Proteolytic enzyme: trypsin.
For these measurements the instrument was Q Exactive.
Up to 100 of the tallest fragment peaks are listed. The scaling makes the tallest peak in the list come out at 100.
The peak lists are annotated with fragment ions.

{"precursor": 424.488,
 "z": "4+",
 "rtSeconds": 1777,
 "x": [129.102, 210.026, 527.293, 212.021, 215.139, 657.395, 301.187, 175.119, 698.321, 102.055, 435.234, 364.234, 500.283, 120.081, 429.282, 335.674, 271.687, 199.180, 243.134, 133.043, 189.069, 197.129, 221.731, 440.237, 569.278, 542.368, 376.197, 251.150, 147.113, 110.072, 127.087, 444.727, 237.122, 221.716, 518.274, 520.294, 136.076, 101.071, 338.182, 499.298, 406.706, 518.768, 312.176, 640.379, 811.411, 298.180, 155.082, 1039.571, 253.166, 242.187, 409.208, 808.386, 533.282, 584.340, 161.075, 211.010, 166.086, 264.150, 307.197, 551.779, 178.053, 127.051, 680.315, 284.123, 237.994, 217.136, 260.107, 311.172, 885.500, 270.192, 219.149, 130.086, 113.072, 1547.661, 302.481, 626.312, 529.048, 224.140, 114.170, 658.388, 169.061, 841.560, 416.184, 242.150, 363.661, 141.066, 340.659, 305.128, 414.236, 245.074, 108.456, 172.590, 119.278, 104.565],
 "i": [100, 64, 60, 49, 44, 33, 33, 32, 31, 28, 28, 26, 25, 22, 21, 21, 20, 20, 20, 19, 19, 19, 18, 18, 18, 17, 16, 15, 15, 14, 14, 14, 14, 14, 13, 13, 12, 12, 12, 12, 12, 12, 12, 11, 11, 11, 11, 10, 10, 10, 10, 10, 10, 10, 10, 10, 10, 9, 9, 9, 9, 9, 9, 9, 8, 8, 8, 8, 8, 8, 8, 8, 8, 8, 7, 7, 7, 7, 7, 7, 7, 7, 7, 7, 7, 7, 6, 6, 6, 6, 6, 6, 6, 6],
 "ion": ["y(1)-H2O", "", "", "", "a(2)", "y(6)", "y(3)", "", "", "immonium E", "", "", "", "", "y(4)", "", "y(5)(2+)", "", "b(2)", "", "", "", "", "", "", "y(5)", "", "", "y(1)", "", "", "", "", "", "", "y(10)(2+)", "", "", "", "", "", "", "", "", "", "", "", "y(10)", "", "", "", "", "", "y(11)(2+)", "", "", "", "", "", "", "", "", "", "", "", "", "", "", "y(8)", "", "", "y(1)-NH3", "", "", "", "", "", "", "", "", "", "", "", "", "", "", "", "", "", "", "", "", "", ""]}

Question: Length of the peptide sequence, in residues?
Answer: 16 residues long.

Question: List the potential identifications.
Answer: LEGDLKGPEVDIKGPK
Reliability: 0.99